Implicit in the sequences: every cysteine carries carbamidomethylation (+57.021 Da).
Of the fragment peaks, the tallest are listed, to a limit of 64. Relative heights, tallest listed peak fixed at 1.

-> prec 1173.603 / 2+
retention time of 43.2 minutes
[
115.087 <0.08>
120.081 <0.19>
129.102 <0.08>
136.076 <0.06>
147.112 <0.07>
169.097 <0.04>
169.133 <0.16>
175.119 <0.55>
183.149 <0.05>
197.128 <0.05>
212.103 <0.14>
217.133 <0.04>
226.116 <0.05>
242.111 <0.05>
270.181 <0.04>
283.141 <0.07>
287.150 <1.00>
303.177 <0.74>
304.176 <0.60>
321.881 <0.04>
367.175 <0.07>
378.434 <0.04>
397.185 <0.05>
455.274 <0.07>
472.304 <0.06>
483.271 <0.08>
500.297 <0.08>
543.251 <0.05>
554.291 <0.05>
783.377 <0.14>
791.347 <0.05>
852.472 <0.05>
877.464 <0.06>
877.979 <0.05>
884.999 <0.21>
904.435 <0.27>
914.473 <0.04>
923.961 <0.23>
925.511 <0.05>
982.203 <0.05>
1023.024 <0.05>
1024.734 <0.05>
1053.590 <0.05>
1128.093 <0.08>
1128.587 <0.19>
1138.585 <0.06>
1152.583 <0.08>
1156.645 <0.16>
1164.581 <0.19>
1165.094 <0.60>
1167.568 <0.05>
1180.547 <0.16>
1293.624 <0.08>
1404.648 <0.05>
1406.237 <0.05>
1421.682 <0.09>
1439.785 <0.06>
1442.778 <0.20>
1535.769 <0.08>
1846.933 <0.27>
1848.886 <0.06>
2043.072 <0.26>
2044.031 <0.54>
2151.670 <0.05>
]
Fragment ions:
* 175.119 = y1 +R
* 303.177 = y2 +Q
* 791.347 = y6
* 904.435 = y7 +L
* 1180.547 = y9 +FE
* 1293.624 = y10 +I
* 1421.682 = y11 +Q
* 923.961 = y16^2+
* 304.176 = b2 +FR
* 500.297 = b4 +PV
* 1053.590 = b10
* 1442.778 = b13 +IFE
* 2044.031 = b18
* 543.251 = y4-NH3
* 1404.648 = y11-NH3
* 287.150 = b2-NH3
* 483.271 = b4-NH3
* 472.304 = a4
* 1165.094 = precursor-NH3^2+
* 169.133 = PV-CO internal
* 197.128 = PV internal
* 242.111 = PGS internal
* 554.291 = PGSALQ internal
* 120.081 = immonium F
Suggested sequence: FRPVPGSALQIFELCAQEQR (confidence 0.90)
Modified residues: only the fixed ones; Explained intensity: 64%; Protein match: eEF1A lysine and N-terminal methyltransferase (METTL13, Q8N6R0); Protein's organism: Homo sapiens; Order taken from the database: F1-R2, P3-V4, P5-L9, F12-E13, C15-E18

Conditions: The sample was taken from Homo sapiens. Conditions of this sample: run type: fraction series; strain: HCCLM3; material: cells; health: hepatocellular carcinoma; method: Q Exactive, data-dependent LC-MS/MS. Fragment ions were generated by HCD.